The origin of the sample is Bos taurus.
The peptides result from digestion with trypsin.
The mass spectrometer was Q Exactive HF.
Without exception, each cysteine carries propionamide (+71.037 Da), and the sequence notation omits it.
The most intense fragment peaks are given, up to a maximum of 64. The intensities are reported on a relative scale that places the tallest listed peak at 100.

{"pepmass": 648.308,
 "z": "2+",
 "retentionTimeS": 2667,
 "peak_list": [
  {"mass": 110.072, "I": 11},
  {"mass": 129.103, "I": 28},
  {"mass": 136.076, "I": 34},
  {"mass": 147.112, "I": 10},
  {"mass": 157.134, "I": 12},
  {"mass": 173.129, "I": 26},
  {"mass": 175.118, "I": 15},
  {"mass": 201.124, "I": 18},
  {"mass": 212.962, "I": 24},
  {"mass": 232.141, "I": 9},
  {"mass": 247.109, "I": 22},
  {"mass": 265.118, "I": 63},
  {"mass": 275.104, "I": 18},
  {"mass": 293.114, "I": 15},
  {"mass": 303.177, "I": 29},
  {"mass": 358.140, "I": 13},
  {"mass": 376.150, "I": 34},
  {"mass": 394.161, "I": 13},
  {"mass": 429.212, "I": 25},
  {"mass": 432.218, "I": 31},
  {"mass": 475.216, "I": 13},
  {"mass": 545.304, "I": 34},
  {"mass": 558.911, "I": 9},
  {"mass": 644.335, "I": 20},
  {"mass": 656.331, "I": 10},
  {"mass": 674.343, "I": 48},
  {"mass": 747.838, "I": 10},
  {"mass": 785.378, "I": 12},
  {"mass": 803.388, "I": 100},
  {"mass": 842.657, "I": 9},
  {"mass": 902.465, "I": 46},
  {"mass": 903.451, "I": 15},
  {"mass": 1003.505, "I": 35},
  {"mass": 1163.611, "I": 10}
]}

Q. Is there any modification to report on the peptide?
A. Negative.

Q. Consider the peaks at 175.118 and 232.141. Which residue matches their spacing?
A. The observed gap, 57.023, agrees with the residue mass of glycine (G), 57.021.

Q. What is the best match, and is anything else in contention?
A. EYTVEEIEAGR, very high, 99%

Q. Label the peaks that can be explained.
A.
803.388	y7
265.118	a2
674.343	y6
902.465	y8
1003.505	y9
376.150	b3-H2O
545.304	y5
136.076	Y immonium
432.218	y4
303.177	y3
173.129	int. TV-CO
275.104	b2-H2O
201.124	int. TV
293.114	b2
175.118	y1
475.216	b4-H2O
394.161	b3
785.378	y7-H2O
656.331	y6-H2O
232.141	y2

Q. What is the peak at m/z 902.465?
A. Peak m/z 902.465 -> y8: the last 8 residues (VEEIEAGR), charge 1+.

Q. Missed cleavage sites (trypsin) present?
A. It has none.